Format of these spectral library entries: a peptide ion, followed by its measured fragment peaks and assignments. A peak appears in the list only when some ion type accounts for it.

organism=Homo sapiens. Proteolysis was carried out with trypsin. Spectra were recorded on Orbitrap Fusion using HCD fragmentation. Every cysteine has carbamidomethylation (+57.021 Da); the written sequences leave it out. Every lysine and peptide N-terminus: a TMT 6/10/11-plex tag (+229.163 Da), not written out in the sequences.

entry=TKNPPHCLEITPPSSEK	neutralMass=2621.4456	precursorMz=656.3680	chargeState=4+
185.092 = 2% [internal PS]
230.170 = 9% [intact tag]
282.144 = 3% [internal PPS]
376.276 = 13% [y(1)]
378.565 = 3% [b(6)^3]
388.721 = 22% [y(5)^2]
401.762 = 8% [b(3)^2]
403.165 = 3% [internal CLE]
428.242 = 4% [y(6)-H2O^2]
431.909 = 20% [b(7)^3]
437.247 = 100% [y(6)^2]
450.289 = 4% [b(4)^2]
469.604 = 11% [b(8)^3]
505.318 = 9% [y(2)]
512.618 = 55% [b(9)^3]
550.314 = 8% [b(10)^3]
567.345 = 22% [b(6)^2]
583.995 = 4% [b(11)^3]
592.351 = 17% [y(3)]
616.347 = 6% [b(12)^3]
647.362 = 19% [b(7)^2]
661.373 = 3% [y(4)-H2O]
679.382 = 26% [y(4)]
703.903 = 17% [b(8)^2]
734.330 = 3% [internal PPHCLE]
758.427 = 3% [y(5)-H2O]
768.425 = 61% [b(9)^2]
776.436 = 63% [y(5)]
802.520 = 12% [b(3)]
824.967 = 20% [b(10)^2]
855.478 = 3% [y(6)-H2O]
866.485 = 31% [b(11)-H2O^2]
873.488 = 52% [y(6)]
974.536 = 6% [y(7)]
Reliability: confident

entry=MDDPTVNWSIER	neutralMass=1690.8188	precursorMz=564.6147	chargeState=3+
159.092 = 25% [immonium W]
175.119 = 29% [y(1)]
230.170 = 48% [intact tag]
417.245 = 13% [y(3)]
476.236 = 14% [b(2)]
504.278 = 49% [y(4)]
591.265 = 100% [b(3)]
688.318 = 11% [b(4)]
690.357 = 35% [y(5)]
771.355 = 52% [b(5)-H2O]
787.375 = 16% [y(6)-NH3]
789.365 = 46% [b(5)]
804.401 = 79% [y(6)]
888.431 = 12% [b(6)]
903.468 = 23% [y(7)]
1002.477 = 14% [b(7)]
Reliability: confident